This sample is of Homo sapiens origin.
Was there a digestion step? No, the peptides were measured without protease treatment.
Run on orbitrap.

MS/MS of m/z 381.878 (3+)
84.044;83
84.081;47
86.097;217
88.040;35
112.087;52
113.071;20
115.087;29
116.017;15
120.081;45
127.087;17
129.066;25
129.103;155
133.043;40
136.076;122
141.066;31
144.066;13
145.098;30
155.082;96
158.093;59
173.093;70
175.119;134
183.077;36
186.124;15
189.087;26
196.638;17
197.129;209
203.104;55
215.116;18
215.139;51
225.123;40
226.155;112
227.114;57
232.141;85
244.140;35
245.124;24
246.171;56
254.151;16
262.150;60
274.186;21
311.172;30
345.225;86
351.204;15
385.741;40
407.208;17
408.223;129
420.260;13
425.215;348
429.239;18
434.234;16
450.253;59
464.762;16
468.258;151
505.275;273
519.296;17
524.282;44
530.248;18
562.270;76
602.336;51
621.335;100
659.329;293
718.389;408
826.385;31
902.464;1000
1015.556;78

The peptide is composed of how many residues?
A total of 10 residues.

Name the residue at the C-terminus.
Arginine, written R.

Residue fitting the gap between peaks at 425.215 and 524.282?
Between the peaks lies a gap of 99.067, matching valine (V), for which the residue mass is 99.068.

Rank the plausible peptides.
{"EAPKPPVYSR": "99%"}

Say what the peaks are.
84.04 is imm E-H2O, 84.08 is imm K-NH3, 112.09 is imm R-NH3, 136.08 is imm Y, 158.09 is y(1)-NH3, 173.09 is a(2), 175.12 is y(1), 183.08 is b(2)-H2O, 244.14 is y(2)-H2O, 245.12 is y(2)-NH3, 262.15 is y(2), 311.17 is y(5)++, 351.20 is b(7)-H2O++, 407.21 is y(3)-H2O, 408.22 is b(4)-H2O, 420.26 is int PKPP, 425.22 is y(3), 505.28 is b(5)-H2O, 524.28 is y(4), 602.34 is b(6)-H2O, 621.34 is y(5), 718.39 is y(6)

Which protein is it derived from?
MAGE-like protein 2 (MAGEL2, Q9UJ55), residues 16 to 25.

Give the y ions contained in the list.
y1, y2, y3, y4, y5 and y6.

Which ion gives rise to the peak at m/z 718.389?
m/z 718.389 = y(6); the last 6 residues (PPVYSR), charge 1+.